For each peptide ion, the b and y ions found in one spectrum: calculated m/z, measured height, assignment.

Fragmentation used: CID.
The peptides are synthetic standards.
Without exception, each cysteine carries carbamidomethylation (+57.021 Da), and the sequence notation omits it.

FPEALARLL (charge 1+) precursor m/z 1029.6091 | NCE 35
BEGIN PEAKS
374.171 ... 4% [b3]
401.287 ... 1% [y3]
445.208 ... 4% [b4]
472.324 ... 5% [y4]
558.292 ... 7% [b5]
585.408 ... 3% [y5]
629.329 ... 9% [b6]
656.445 ... 100% [y6]
785.430 ... 97% [b7]
785.488 ... 97% [y7]
882.541 ... 6% [y8]
898.515 ... 50% [b8]
END PEAKS

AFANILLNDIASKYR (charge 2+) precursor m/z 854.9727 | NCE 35
BEGIN PEAKS
290.150 ... 3% [b3]
338.182 ... 13% [y2]
404.193 ... 9% [b4]
426.732 ... 1% [y7(2+)]
466.277 ... 15% [y3]
483.754 ... 3% [y8(2+)]
517.277 ... 17% [b5]
540.296 ... 3% [y9(2+)]
553.309 ... 26% [y4]
596.838 ... 9% [y10(2+)]
624.346 ... 30% [y5]
630.361 ... 13% [b6]
653.380 ... 10% [y11(2+)]
686.385 ... 1% [b13(2+)]
710.401 ... 27% [y12(2+)]
737.430 ... 53% [y6]
743.445 ... 8% [b7]
745.920 ... 40% [y13(2+)]
819.454 ... 10% [y14(2+)]
857.488 ... 1% [b8]
966.500 ... 80% [y8]
972.515 ... 14% [b9]
1079.584 ... 94% [y9]
1085.599 ... 7% [b10]
1156.636 ... 5% [b11]
1192.668 ... 100% [y10]
1243.668 ... 3% [b12]
1305.753 ... 13% [y11]
1371.763 ... 3% [b13]
1419.795 ... 4% [y12]
1490.833 ... 3% [y13]
1534.826 ... 5% [b14]
END PEAKS

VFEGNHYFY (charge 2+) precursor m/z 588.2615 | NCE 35
BEGIN PEAKS
182.081 ... 24% [y1]
247.144 ... 36% [b2]
315.140 ... 1% [y4(2+)]
329.150 ... 15% [y2]
372.161 ... 1% [y5(2+)]
376.187 ... 9% [b3]
424.190 ... 4% [b7(2+)]
433.208 ... 3% [b4]
465.193 ... 8% [y7(2+)]
492.213 ... 2% [y3]
497.725 ... 45% [b8(2+)]
538.727 ... 13% [y8(2+)]
547.251 ... 2% [b5]
629.272 ... 4% [y4]
684.310 ... 6% [b6]
743.315 ... 3% [y5]
800.336 ... 36% [y6]
847.373 ... 31% [b7]
929.379 ... 80% [y7]
994.442 ... 100% [b8]
1076.447 ... 8% [y8]
END PEAKS

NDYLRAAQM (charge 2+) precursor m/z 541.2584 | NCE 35
BEGIN PEAKS
230.077 ... 10% [b2]
278.117 ... 8% [y2]
345.192 ... 1% [y6(2+)]
349.154 ... 1% [y3]
367.185 ... 1% [b6(2+)]
393.140 ... 10% [b3]
402.704 ... 4% [b7(2+)]
420.191 ... 6% [y4]
466.733 ... 35% [b8(2+)]
484.237 ... 5% [y8(2+)]
506.225 ... 18% [b4]
576.292 ... 11% [y5]
662.326 ... 6% [b5]
689.376 ... 10% [y6]
733.363 ... 2% [b6]
804.400 ... 100% [b7]
852.440 ... 10% [y7]
932.458 ... 7% [b8]
967.467 ... 1% [y8]
END PEAKS

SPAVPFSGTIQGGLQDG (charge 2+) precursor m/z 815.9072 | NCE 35
BEGIN PEAKS
256.129 ... 5% [b3]
319.125 ... 3% [y3]
355.198 ... 37% [b4]
432.209 ... 2% [y4]
452.250 ... 1% [b5]
489.230 ... 3% [y5]
546.252 ... 13% [y6]
599.319 ... 13% [b6]
674.310 ... 22% [y7]
686.351 ... 8% [b7]
743.372 ... 7% [b8]
787.394 ... 30% [y8]
844.420 ... 3% [b9]
888.442 ... 2% [y9]
945.464 ... 6% [y10]
957.504 ... 23% [b10]
1032.496 ... 12% [y11]
1085.563 ... 25% [b11]
1142.584 ... 5% [b12]
1179.564 ... 1% [y12]
1199.605 ... 7% [b13]
1276.617 ... 100% [y13]
1312.690 ... 12% [b14]
1375.685 ... 1% [y14]
1440.748 ... 1% [b15]
1446.722 ... 1% [y15]
1543.775 ... 1% [y16]
END PEAKS

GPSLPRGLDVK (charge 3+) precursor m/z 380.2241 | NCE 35
BEGIN PEAKS
147.113 ... 3% [y1]
155.081 ... 25% [b2]
181.108 ... 1% [y3(2+)]
237.650 ... 1% [y4(2+)]
242.114 ... 4% [b3]
246.181 ... 80% [y2]
304.679 ... 1% [b6(2+)]
333.190 ... 1% [b7(2+)]
344.211 ... 1% [y6(2+)]
355.198 ... 7% [b4]
361.208 ... 30% [y3]
389.732 ... 1% [b8(2+)]
392.737 ... 17% [y7(2+)]
447.246 ... 100% [b9(2+)]
449.279 ... 7% [y8(2+)]
452.250 ... 1% [b5]
492.795 ... 88% [y9(2+)]
496.780 ... 1% [b10(2+)]
531.314 ... 1% [y5]
541.322 ... 2% [y10(2+)]
608.352 ... 1% [b6]
665.373 ... 1% [b7]
778.457 ... 1% [b8]
784.468 ... 1% [y7]
893.484 ... 1% [b9]
END PEAKS

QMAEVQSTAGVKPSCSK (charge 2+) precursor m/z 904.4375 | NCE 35
BEGIN PEAKS
260.106 ... 1% [b2]
331.143 ... 3% [b3]
394.175 ... 4% [y3]
460.186 ... 7% [b4]
467.245 ... 1% [y9(2+)]
481.208 ... 6% [y4]
517.769 ... 1% [y10(2+)]
559.254 ... 10% [b5]
561.285 ... 6% [y11(2+)]
578.260 ... 100% [y5]
625.314 ... 4% [y12(2+)]
664.337 ... 1% [b13(2+)]
674.848 ... 16% [y13(2+)]
687.313 ... 7% [b6]
706.355 ... 81% [y6]
739.369 ... 9% [y14(2+)]
774.345 ... 3% [b7]
774.888 ... 25% [y15(2+)]
805.424 ... 9% [y7]
831.385 ... 13% [b16(2+)]
840.408 ... 17% [y16(2+)]
862.445 ... 42% [y8]
875.393 ... 6% [b8]
933.482 ... 24% [y9]
946.430 ... 3% [b9]
1003.451 ... 4% [b10]
1034.530 ... 18% [y10]
1102.520 ... 23% [b11]
1121.562 ... 39% [y11]
1230.615 ... 8% [b12]
1249.620 ... 29% [y12]
1348.689 ... 20% [y13]
1414.699 ... 1% [b14]
1477.732 ... 5% [y14]
1548.769 ... 7% [y15]
1574.730 ... 1% [b15]
1661.762 ... 2% [b16]
1679.809 ... 1% [y16]
END PEAKS

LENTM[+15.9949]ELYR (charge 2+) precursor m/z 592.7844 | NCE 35
BEGIN PEAKS
243.134 ... 35% [b2]
290.658 ... 1% [y4(2+)]
338.182 ... 43% [y2]
357.177 ... 7% [b3]
364.176 ... 1% [y5(2+)]
414.700 ... 4% [y6(2+)]
451.266 ... 16% [y3]
471.721 ... 1% [y7(2+)]
580.309 ... 28% [y4]
605.260 ... 8% [b5]
727.344 ... 27% [y5]
734.303 ... 5% [b6]
828.392 ... 29% [y6]
847.387 ... 11% [b7]
942.435 ... 100% [y7]
1010.450 ... 8% [b8]
1071.478 ... 6% [y8]
END PEAKS